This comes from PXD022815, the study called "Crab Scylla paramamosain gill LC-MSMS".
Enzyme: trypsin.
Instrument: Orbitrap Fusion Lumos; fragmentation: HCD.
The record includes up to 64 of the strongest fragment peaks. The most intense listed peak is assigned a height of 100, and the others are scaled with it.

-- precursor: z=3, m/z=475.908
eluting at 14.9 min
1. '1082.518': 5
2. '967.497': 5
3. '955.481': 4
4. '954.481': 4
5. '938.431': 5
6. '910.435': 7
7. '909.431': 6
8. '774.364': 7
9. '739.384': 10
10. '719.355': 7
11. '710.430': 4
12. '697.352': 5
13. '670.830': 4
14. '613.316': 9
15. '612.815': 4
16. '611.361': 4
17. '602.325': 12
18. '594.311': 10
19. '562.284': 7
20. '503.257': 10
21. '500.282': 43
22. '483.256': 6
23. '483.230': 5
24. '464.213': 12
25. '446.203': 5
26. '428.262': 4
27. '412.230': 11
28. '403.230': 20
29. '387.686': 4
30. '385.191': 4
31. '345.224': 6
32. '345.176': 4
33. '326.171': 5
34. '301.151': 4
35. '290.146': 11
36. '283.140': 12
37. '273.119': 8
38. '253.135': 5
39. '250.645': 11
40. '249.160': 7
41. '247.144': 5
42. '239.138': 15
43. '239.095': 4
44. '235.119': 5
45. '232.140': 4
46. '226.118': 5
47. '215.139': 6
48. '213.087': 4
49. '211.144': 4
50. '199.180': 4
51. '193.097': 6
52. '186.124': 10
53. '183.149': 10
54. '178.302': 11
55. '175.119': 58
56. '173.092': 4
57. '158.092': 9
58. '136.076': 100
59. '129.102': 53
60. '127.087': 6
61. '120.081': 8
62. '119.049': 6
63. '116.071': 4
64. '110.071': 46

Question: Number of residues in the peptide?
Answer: Number of residues: 12.

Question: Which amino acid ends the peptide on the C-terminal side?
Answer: It is arginine (R).

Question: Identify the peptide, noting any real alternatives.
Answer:
1. TNKDEVHVQAER | firm, 99%

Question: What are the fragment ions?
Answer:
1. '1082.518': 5 y(9)
2. '967.497': 5 y(8)
3. '955.481': 4 unknown
4. '954.481': 4 unknown
5. '938.431': 5 unknown
6. '910.435': 7 unknown
7. '909.431': 6 unknown
8. '774.364': 7 unknown
9. '739.384': 10 y(6)
10. '719.355': 7 unknown
11. '710.430': 4 unknown
12. '697.352': 5 unknown
13. '670.830': 4 unknown
14. '613.316': 9 unknown
15. '612.815': 4 unknown
16. '611.361': 4 unknown
17. '602.325': 12 y(5)
18. '594.311': 10 unknown
19. '562.284': 7 unknown
20. '503.257': 10 y(4)
21. '500.282': 43 unknown
22. '483.256': 6 unknown
23. '483.230': 5 unknown
24. '464.213': 12 unknown
25. '446.203': 5 unknown
26. '428.262': 4 unknown
27. '412.230': 11 unknown
28. '403.230': 20 unknown
29. '387.686': 4 unknown
30. '385.191': 4 unknown
31. '345.224': 6 unknown
32. '345.176': 4 unknown
33. '326.171': 5 unknown
34. '301.151': 4 unknown
35. '290.146': 11 unknown
36. '283.140': 12 unknown
37. '273.119': 8 unknown
38. '253.135': 5 unknown
39. '250.645': 11 unknown
40. '249.160': 7 unknown
41. '247.144': 5 unknown
42. '239.138': 15 unknown
43. '239.095': 4 unknown
44. '235.119': 5 unknown
45. '232.140': 4 unknown
46. '226.118': 5 unknown
47. '215.139': 6 unknown
48. '213.087': 4 unknown
49. '211.144': 4 unknown
50. '199.180': 4 unknown
51. '193.097': 6 unknown
52. '186.124': 10 unknown
53. '183.149': 10 unknown
54. '178.302': 11 unknown
55. '175.119': 58 y(1)
56. '173.092': 4 unknown
57. '158.092': 9 y(1)-NH3
58. '136.076': 100 unknown
59. '129.102': 53 unknown
60. '127.087': 6 unknown
61. '120.081': 8 unknown
62. '119.049': 6 unknown
63. '116.071': 4 unknown
64. '110.071': 46 H immonium

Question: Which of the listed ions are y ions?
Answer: y1, y4, y5, y6, y8 and y9.

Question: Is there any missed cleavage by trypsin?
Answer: No cut occurred after K3, so the count is 1.

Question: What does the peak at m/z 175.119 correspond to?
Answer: You are looking at y(1) at m/z 175.119, which corresponds to the last residue (R), charge 1+.